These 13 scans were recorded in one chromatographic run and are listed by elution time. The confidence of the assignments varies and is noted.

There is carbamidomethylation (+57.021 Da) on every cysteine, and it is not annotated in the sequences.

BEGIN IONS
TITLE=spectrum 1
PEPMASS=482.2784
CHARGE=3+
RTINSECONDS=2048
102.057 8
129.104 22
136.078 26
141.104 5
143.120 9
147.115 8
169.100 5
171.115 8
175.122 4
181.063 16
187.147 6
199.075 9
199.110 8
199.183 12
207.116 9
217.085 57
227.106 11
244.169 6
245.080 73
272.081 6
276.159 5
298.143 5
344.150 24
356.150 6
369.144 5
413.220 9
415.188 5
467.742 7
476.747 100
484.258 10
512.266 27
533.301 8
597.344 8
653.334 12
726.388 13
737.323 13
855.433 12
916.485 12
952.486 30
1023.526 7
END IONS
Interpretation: ITSVKPTALETER - 60%
Interpreted peaks: 175.122 y1 +R | 916.485 y8 | 187.147 a2

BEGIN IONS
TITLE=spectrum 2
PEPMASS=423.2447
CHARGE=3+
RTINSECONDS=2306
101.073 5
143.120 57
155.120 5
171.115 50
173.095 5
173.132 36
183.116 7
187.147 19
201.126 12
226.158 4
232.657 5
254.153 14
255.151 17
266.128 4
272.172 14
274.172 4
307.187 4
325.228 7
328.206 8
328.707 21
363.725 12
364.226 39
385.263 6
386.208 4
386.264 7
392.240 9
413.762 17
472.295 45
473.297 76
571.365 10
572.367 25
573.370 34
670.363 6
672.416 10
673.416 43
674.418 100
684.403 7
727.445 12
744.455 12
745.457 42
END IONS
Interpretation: TIVNGLASDHLK - 60%
Interpreted peaks: 670.363 y6 | 187.147 a2

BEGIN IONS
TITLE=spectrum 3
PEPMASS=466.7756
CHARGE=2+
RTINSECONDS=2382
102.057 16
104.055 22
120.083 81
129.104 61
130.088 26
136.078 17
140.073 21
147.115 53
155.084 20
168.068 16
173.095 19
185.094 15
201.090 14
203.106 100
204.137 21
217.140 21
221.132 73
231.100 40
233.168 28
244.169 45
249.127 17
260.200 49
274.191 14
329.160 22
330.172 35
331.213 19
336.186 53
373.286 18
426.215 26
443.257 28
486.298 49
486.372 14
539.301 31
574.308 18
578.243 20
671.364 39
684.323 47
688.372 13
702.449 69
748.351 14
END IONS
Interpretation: TETDIIIK - 99%
Interpreted peaks: 147.115 y1 +K | 260.200 y2 +I | 373.286 y3 +I | 486.372 y4 +I | 702.449 y6 +TD | 231.100 b2 +TE | 129.104 y1-H2O | 130.088 y1-NH3 | 203.106 a2 | 330.172 internal TDI | 443.257 internal TDII | 102.057 Imm-E

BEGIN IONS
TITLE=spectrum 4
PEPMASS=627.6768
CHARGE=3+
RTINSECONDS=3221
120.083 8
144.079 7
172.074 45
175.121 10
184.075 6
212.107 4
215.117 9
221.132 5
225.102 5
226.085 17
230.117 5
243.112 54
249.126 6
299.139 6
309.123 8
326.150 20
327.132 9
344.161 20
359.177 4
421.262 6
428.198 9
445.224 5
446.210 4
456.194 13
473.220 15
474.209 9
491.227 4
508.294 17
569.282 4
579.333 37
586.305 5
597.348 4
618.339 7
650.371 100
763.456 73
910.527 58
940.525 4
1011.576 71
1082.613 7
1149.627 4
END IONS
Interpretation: NPVGFNQAIETIALHEK - 60%
Interpreted peaks: 940.525 y8 | 212.107 b2 +NP | 508.294 y4-H2O | 579.333 y5-H2O | 618.339 y11-NH3^2 | 120.083 Imm-F

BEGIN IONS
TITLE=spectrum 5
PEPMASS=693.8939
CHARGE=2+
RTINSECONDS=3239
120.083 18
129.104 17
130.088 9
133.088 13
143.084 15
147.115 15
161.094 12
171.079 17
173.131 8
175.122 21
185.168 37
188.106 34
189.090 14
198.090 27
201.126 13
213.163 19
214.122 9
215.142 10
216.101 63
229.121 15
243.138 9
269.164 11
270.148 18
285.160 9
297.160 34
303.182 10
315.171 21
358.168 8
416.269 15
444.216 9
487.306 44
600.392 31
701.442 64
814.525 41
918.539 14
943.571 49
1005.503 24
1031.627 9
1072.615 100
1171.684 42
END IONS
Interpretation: NTVEELTIALQR - 99%
Interpreted peaks: 175.122 y1 +R | 303.182 y2 +Q | 416.269 y3 +L | 487.306 y4 +A | 600.392 y5 +I | 701.442 y6 +T | 814.525 y7 +L | 943.571 y8 +E | 1072.615 y9 +E | 1171.684 y10 +V | 216.101 b2 +NT | 315.171 b3 +V | 444.216 b4 +E | 198.090 b2-H2O | 297.160 b3-H2O | 188.106 a2 | 173.131 internal TV-CO | 201.126 internal TV | 215.142 internal LT | 229.121 internal VE | 243.138 internal EL | 358.168 internal VEE

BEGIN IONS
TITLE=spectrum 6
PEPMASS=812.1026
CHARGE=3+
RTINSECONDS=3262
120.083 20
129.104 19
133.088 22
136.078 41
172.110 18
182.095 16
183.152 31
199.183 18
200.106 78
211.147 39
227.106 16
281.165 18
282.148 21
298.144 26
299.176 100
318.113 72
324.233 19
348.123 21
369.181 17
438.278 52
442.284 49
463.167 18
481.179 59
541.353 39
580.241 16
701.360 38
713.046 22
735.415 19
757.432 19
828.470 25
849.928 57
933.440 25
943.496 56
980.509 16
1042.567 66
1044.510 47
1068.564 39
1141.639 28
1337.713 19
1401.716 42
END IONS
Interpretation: QAVPLLNPEAPFIGTGM(ox)EHVAAR - 60%
Interpreted peaks: 1044.510 y10 | 1401.716 y13 +PFI | 701.360 y13^2 | 849.928 y16^2 +PEA | 1068.564 y20^2 | 200.106 b2 +QA | 299.176 b3 +V | 980.509 y10-CH4SO | 1337.713 y13-CH4SO | 182.095 b2-H2O | 281.165 b3-H2O | 282.148 b3-NH3 | 172.110 a2 | 298.144 internal PEA | 324.233 internal PLL | 438.278 internal PLLN | 120.083 Imm-F

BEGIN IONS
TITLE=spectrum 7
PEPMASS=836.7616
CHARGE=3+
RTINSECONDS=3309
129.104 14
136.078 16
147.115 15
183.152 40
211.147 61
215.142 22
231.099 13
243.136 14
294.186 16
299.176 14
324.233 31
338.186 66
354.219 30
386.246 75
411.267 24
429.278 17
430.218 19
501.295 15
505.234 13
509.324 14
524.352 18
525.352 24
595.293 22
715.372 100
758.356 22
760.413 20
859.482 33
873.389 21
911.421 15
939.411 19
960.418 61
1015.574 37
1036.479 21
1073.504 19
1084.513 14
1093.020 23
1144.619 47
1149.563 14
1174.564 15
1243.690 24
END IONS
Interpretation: IPIISAVGHETDTTLSDYAADYR - 90%
Interpreted peaks: 338.186 y2 +YR | 595.293 y5 +AAD | 758.356 y6 +Y | 873.389 y7 +D | 960.418 y8 +S | 1073.504 y9 +L | 1174.564 y10 +T | 1036.479 y19^2 | 1093.020 y20^2 +I | 1149.563 y21^2 +I | 211.147 b2 +IP | 324.233 b3 +I | 524.352 b5 +IS | 1084.513 y20-NH3^2 | 183.152 a2 | 215.142 internal TL | 231.099 internal ET | 411.267 internal PIIS | 136.078 Imm-Y
Further peaks fit a co-eluting peptide: AGLGMVEGVVNM(ox)IPAAK, charge 2, m/z 836.95; its peaks: 147.115 y1 | 299.176 b4 | 386.246 y4 | 430.218 b5 | 760.413 y7 | 859.482 y8 | 1015.574 y10 | 1144.619 y11 | 1243.690 y12

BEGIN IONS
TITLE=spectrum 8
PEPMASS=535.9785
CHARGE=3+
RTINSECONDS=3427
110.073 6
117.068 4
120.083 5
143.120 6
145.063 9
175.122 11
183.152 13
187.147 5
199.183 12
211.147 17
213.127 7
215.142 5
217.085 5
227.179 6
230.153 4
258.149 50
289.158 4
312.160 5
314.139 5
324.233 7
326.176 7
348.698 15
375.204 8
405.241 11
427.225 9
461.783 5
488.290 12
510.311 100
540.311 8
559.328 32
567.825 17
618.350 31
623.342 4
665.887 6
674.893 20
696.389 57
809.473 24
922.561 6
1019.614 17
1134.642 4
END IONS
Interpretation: SGLLTDPLLHAIAER - 99%
Interpreted peaks: 175.122 y1 +R | 375.204 y3 +AE | 488.290 y4 +I | 559.328 y5 +A | 696.389 y6 +H | 348.698 y6^2 | 809.473 y7 +L | 405.241 y7^2 | 922.561 y8 +L | 461.783 y8^2 | 1019.614 y9 +P | 510.311 y9^2 | 1134.642 y10 +D | 567.825 y10^2 | 618.350 y11^2 +T | 674.893 y12^2 +L | 145.063 b2 +SG | 258.149 b3 +L | 665.887 y12-H2O^2 | 117.068 a2 | 230.153 a3 | 183.152 internal PL-CO | 187.147 internal LT-CO | 199.183 internal LL-CO | 211.147 internal PL | 215.142 internal LT | 217.085 internal TD | 227.179 internal LL | 314.139 internal TDP | 324.233 internal PLL | 326.176 internal DPL | 427.225 internal LTDP | 110.073 Imm-H

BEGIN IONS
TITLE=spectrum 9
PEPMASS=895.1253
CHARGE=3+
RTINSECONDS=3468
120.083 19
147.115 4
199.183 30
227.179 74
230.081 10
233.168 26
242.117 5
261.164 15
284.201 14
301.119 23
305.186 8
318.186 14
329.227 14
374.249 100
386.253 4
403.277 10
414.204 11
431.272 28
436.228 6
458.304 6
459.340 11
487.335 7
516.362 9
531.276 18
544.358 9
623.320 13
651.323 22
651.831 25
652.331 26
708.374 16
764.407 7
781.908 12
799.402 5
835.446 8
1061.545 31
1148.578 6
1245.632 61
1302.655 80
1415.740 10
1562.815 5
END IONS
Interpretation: NDAIILNFANPDMVGHSGMVEPTIK - 90%
Interpreted peaks: 147.115 y1 +K | 458.304 y4 +PTI | 799.402 y15^2 | 230.081 b2 +ND | 301.119 b3 +A | 414.204 b4 +I | 120.083 Imm-F
Further peaks fit a co-eluting peptide: LIFIGPSPEAISQMGTK, charge 2, m/z 894.99; its peaks: 227.179 b2 | 305.186 y3 | 374.249 b3 | 436.228 y4 | 487.335 b4 | 544.358 b5 | 651.323 y6 | 764.407 y7 | 835.446 y8 | 1061.545 y10 | 1148.578 y11 | 1245.632 y12 | 1302.655 y13 | 1415.740 y14 | 1562.815 y15

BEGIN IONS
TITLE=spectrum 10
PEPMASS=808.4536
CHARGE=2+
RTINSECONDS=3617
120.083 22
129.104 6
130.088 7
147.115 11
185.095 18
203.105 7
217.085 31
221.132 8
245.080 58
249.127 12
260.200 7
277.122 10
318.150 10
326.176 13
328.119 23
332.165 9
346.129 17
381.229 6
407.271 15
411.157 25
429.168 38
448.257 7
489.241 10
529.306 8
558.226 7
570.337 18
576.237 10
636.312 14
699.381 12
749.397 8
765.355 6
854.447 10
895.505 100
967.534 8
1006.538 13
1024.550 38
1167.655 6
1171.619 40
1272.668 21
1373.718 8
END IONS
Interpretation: STFLSLISGLDTPHK - 90%
Interpreted peaks: 147.115 y1 +K | 381.229 y3 +PH | 854.447 y8 | 967.534 y9 +I | 1167.655 y11 +SL | 129.104 y1-H2O | 130.088 y1-NH3 | 749.397 y7-H2O | 318.150 b3-H2O | 120.083 Imm-F
Further peaks fit a co-eluting peptide: DETTFEPVEYFIK, charge 2, m/z 809.40; its peaks: 245.080 b2 | 260.200 y2 | 346.129 b3 | 407.271 y3 | 570.337 y4 | 699.381 y5 | 895.505 y7 | 1024.550 y8 | 1171.619 y9 | 1272.668 y10 | 1373.718 y11

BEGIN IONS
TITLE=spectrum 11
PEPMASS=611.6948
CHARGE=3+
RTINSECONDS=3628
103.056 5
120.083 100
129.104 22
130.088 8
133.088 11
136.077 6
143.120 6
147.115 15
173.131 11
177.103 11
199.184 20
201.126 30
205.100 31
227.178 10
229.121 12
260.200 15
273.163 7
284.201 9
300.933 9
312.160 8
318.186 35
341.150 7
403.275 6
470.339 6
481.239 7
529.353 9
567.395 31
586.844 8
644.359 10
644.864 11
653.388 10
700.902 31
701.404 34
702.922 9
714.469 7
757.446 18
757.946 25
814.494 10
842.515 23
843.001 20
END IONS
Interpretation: DLTVVGPLLLHIQETGK - 90%
Interpreted peaks: 147.115 y1 +K | 653.388 y12^2 | 702.922 y13^2 +V | 229.121 b2 +DL | 130.088 y1-NH3 | 644.864 y12-NH3^2 | 312.160 b3-H2O | 201.126 a2

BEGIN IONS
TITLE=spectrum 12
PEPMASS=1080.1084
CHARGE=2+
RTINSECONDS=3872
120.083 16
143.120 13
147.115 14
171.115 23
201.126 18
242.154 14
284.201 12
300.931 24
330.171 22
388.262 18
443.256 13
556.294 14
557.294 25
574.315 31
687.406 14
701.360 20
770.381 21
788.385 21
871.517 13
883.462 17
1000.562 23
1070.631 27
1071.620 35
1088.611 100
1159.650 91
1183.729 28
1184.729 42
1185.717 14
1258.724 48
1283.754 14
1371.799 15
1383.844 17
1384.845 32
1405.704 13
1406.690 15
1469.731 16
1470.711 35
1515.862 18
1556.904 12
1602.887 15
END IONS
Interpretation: AVISGESGSLVAPLFDEVLQK - 90%
Interpreted peaks: 147.115 y1 +K | 388.262 y3 +LQ | 1088.611 y9 | 1159.650 y10 +A | 1258.724 y11 +V | 1371.799 y12 +L | 1515.862 y14 +GS | 1602.887 y15 +S | 171.115 b2 +AV | 284.201 b3 +I | 557.294 b6 +SGE | 701.360 b8 +SG | 788.385 b9 +S | 770.381 b9-H2O | 883.462 b10-H2O | 143.120 a2 | 201.126 internal IS | 242.154 internal LQ | 120.083 Imm-F

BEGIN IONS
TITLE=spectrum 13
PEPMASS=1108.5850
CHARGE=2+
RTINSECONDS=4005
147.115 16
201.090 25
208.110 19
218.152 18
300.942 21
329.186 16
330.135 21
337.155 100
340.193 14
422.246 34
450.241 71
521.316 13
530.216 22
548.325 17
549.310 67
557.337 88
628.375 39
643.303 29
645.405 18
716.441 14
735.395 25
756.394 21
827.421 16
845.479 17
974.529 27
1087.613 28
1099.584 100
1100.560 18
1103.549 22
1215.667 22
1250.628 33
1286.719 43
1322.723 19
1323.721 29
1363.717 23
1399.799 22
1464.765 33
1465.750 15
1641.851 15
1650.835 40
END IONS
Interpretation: QPQLVWTLFCSEVAPLEAK - 90%
Interpreted peaks: 147.115 y1 +K | 218.152 y2 +A | 557.337 y5 +PLE | 628.375 y6 +A | 1103.549 y10 | 1250.628 y11 +F | 1363.717 y12 +L | 1464.765 y13 +T | 1650.835 y14 +W | 329.186 y3-H2O | 208.110 b2-H2O | 337.155 b3-NH3 | 450.241 b4-NH3 | 548.325 b5-H2O | 549.310 b5-NH3 | 735.395 b6-NH3 | 1641.851 b14-H2O | 1099.584 prec-H2O^2 | 201.090 internal EA | 340.193 internal PLE

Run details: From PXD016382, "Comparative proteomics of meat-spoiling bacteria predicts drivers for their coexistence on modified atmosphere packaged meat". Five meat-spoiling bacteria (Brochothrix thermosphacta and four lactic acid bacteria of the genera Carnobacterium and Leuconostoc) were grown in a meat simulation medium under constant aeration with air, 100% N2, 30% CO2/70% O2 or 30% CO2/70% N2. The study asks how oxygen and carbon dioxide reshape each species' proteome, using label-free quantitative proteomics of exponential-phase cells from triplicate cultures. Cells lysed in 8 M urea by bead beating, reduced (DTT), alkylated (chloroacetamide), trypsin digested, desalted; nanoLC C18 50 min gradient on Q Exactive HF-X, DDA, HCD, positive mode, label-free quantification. Experimental condition: material: bacterial cells; medium: meat simulation medium; time: exponential growth phase. Protein digestion was performed with trypsin. Note that the data were acquired on Q Exactive HF-X with HCD fragmentation.